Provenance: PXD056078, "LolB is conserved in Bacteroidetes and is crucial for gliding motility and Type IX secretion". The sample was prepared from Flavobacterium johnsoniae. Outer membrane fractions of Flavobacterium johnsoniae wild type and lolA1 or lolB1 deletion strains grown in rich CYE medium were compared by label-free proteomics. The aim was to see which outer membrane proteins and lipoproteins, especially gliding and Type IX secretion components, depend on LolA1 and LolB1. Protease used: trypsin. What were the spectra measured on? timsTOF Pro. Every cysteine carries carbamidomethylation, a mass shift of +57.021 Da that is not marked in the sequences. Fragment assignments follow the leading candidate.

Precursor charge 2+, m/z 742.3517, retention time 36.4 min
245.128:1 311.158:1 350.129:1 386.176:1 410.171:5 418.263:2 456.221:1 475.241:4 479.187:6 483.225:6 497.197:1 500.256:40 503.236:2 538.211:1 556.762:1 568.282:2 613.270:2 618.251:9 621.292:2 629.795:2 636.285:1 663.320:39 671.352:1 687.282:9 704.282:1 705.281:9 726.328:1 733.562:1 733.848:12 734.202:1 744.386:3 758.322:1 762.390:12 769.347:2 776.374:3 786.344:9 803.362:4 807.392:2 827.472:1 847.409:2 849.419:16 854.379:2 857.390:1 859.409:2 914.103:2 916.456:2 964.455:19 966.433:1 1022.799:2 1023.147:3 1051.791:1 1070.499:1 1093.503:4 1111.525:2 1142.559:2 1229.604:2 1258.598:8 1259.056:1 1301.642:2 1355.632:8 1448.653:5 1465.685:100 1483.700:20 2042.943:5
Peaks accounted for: 500.26 is y4 | 663.32 is y5 | 762.39 is y6 | 849.42 is y7 | 964.46 is y8 | 1111.53 is y9 | 1258.60 is y10 | 629.80 is y10++ | 1355.63 is y11 | 386.18 is y3-NH3 | 483.23 is y4-NH3 | 1093.50 is y9-H2O | 621.29 is y10-NH3++ | 503.24 is b4-NH3 | 618.25 is b5-NH3 | 705.28 is b6-NH3 | 803.36 is b7-H2O | 966.43 is b8-H2O | 733.85 is p-NH3++ | 1483.70 is p | 245.13 is int. PF | 410.17 is int. FFN[+0.9840]
Peptide call: QPFFN[+0.9840]SVYPNNR, 0.99
Monoisotopic mass: 1482.6892 Da; Precursor mass error: -0.2 ppm; Bonds covered: 8 of 11; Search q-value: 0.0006; Neutral mass: 1482.689 Da